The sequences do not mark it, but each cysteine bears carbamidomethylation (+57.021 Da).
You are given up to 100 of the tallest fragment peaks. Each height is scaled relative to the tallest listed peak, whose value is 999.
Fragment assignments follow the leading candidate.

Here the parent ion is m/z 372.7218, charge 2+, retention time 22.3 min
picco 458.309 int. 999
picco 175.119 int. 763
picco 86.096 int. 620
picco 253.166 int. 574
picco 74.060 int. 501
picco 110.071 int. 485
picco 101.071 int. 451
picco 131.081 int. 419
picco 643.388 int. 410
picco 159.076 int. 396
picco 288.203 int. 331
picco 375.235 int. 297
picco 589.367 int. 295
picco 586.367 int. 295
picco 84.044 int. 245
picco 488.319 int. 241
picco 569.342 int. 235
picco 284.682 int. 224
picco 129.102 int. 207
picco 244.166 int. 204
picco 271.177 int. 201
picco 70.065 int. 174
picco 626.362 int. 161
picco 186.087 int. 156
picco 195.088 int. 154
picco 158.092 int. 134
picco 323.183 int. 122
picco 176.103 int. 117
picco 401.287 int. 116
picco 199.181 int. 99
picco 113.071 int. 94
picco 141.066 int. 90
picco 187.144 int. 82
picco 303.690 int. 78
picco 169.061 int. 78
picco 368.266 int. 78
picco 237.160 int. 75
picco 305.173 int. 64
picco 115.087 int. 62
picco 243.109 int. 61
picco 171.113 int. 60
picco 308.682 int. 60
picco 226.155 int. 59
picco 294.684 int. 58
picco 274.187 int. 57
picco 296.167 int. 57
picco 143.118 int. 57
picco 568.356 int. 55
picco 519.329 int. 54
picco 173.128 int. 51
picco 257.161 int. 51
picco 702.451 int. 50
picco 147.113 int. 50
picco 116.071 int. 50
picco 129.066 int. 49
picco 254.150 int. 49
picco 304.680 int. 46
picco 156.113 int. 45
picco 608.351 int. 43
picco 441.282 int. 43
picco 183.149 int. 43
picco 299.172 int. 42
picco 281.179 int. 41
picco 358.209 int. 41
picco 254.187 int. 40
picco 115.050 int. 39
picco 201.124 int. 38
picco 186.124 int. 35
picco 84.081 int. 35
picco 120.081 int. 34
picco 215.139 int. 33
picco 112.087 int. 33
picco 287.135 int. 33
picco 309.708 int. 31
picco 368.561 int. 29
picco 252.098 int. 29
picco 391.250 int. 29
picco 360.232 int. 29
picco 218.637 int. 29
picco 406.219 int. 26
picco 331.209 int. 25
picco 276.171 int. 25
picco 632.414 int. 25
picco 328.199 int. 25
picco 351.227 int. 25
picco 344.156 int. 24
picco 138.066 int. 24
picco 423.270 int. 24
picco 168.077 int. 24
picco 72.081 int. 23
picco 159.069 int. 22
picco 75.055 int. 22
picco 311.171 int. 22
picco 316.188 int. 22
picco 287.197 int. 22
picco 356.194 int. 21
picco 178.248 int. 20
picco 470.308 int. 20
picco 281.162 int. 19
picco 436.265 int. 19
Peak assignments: 175.119 y1 +R; 288.203 y2 +L; 401.287 y3 +I; 458.309 y4 +G; 586.367 y5 +Q; 643.388 y6 +G; 159.076 b2 +TG; 287.135 b3 +Q; 344.156 b4 +G; 158.092 y1-NH3; 271.177 y2-NH3; 441.282 y4-NH3; 569.342 y5-NH3; 626.362 y6-NH3; 141.066 b2-H2O; 74.060 a1; 131.081 a2; 143.118 internal-GI-CO; 171.113 internal-GI; 186.087 internal-GQ; 243.109 internal-GQG; 299.172 internal-QGI; 356.194 internal-GQGI; 84.044 Imm-Q-NH3; 86.096 Imm-L/I; 101.071 Imm-Q; 112.087 Imm-R-NH3
Best match: TGQGILR - confident, 99%
Modifications: none | Calculated monoisotopic mass: 743.4290 Da | Bonds covered: 6 of 6 | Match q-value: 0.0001 | Measured neutral mass: 743.429 Da

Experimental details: Source species: Prevotella intermedia ATCC 25611 = DSM 20706. Sample details: strain: ATCC 25611. Enzyme used for proteolysis: trypsin. The mass spectrometer used for acquisition was Orbitrap Fusion Lumos.